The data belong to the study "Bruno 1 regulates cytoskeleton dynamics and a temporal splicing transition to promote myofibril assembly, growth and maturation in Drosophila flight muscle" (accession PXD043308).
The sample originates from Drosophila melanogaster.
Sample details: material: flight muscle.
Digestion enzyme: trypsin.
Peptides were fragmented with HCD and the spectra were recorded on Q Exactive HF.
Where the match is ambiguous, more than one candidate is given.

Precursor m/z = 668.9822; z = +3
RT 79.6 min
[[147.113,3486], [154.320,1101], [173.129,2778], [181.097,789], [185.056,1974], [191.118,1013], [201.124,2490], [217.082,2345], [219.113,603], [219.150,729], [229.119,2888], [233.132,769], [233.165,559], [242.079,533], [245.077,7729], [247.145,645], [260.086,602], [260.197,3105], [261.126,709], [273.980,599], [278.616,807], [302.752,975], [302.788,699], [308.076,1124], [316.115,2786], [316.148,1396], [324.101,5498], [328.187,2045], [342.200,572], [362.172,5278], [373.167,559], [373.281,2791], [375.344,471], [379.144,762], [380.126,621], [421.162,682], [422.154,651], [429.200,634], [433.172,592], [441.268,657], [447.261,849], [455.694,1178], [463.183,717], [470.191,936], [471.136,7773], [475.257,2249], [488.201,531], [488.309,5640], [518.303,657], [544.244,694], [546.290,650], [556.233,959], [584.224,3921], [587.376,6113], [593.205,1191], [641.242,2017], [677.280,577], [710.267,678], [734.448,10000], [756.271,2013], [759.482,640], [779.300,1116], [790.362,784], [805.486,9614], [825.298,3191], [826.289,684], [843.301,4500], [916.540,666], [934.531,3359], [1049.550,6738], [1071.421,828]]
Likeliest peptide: YC[Carbamidomethyl]M[Oxidation]IGDSLDEAFVDLIK
Reliability: 99%
Mass error: +1.4 ppm
Intensity explained: 83%
Cleavages seen: 15 of 16
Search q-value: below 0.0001
Protein match: Tropomyosin-1, isoforms 33/34 (Tm1, P49455)
Taxon: Drosophila melanogaster
Neutral mass: 2003.925 Da
Interpreted peaks:
* 147.113 = y1
* 173.129 = internal SL-CO
* 191.118 = internal AF-CO
* 201.124 = internal SL
* 217.082 = internal DE-CO
* 219.113 = internal AF
* 219.150 = internal FV-CO
* 229.119 = internal LD
* 233.132 = internal M[Oxidation]I-CO
* 242.079 = internal GDS-H2O
* 245.077 = internal DE
* 247.145 = internal FV
* 260.086 = internal GDS
* 260.197 = y2
* 261.126 = internal M[Oxidation]I
* 308.076 = internal C[Carbamidomethyl]M[Oxidation]
* 316.115 = internal DEA
* 324.101 = b2
* 328.187 = internal VDL
* 362.172 = internal FVD
* 373.281 = y3
* 421.162 = internal C[Carbamidomethyl]M[Oxidation]I
* 429.200 = internal LDEA
* 441.268 = internal VDLI
* 463.183 = internal DEAF
* 471.136 = b3
* 475.257 = internal FVDL
* 488.309 = y4
* 584.224 = b4
* 587.376 = y5
* 641.242 = b5
* 734.448 = y6
* 756.271 = b6
* 779.300 = b7-CH4SO
* 805.486 = y7
* 825.298 = b7-H2O
* 843.301 = b7
* 934.531 = y8
* 1049.550 = y9
* 1071.421 = b9